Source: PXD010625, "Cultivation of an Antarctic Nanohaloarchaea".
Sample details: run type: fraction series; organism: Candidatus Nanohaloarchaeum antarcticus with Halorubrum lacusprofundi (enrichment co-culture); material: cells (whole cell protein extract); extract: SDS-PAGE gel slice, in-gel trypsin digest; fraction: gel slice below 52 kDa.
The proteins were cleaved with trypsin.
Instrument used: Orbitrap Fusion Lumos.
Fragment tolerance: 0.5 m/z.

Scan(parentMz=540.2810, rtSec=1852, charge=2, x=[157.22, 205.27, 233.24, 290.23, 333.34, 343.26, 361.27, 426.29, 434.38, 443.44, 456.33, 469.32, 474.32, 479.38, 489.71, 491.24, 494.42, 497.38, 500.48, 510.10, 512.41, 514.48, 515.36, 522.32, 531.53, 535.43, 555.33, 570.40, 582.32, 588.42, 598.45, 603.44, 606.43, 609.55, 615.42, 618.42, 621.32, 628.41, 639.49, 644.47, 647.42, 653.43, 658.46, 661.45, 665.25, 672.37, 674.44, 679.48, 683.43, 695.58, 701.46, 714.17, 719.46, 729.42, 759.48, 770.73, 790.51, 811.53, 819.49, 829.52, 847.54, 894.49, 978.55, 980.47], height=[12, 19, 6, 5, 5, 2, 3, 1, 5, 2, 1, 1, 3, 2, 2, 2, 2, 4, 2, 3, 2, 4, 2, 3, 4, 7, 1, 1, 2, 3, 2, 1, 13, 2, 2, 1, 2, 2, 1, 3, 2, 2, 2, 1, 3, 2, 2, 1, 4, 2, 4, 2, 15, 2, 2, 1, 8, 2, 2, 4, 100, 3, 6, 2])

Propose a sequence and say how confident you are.
1. TMGALATTWK - 99%

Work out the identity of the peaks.
a2+ (205.27); b2+ (233.24); b3+ (290.23); y2+ (333.34); b4+ (361.27); y3+ (434.38); b5+ (474.32); parent-H2O++ (531.53); y4+ (535.43); y5-H2O+ (588.42); y5+ (606.43); y6-H2O+ (701.46); y6+ (719.46); y7+ (790.51); y8-H2O+ (829.52); y8+ (847.54); y9+ (978.55)

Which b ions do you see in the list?
b2, b3, b4 and b5.